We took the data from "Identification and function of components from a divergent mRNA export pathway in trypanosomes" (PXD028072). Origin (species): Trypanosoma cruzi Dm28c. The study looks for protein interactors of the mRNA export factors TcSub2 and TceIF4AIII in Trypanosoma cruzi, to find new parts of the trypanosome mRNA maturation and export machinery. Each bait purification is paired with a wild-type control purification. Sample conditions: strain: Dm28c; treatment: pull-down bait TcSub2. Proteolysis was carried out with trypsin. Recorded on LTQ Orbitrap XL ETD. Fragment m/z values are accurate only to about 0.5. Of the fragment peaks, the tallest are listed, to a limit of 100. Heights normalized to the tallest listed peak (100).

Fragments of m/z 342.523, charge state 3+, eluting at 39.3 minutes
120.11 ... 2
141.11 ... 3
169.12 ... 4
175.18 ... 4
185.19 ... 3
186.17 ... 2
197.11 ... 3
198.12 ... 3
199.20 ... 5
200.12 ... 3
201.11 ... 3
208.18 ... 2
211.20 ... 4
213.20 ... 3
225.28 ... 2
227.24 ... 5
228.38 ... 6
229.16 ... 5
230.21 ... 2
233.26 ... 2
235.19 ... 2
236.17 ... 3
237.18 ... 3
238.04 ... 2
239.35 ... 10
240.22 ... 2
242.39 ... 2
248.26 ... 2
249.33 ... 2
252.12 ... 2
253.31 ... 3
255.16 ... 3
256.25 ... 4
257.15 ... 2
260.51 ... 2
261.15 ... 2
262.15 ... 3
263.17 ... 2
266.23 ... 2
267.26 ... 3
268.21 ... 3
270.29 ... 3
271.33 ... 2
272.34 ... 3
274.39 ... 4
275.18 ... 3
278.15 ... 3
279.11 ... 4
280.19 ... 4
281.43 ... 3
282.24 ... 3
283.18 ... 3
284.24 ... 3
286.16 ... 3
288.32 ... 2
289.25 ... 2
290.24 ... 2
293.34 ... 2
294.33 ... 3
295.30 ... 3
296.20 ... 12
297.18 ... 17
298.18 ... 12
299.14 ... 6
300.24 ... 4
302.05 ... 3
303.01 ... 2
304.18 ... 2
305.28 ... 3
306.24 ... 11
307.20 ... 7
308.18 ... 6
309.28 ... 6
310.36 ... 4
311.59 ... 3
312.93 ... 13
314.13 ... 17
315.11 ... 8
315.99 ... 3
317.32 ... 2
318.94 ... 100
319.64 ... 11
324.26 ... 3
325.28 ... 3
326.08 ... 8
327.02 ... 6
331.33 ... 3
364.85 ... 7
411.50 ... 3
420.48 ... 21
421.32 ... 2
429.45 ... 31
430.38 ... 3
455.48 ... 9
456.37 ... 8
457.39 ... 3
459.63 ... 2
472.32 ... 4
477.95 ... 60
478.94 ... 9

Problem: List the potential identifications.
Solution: {"APELHFGVR": 0.99}

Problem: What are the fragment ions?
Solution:
169.12 b2
314.13 y3-NH3
318.94 y8+++
429.45 y7++
477.95 y8++

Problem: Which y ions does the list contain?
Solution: y7 and y8.

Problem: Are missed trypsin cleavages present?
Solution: Missed cleavages: none.

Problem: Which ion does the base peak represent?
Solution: The ion y8+++ accounts for m/z 318.94: the last 8 residues (PELHFGVR), charge 3+.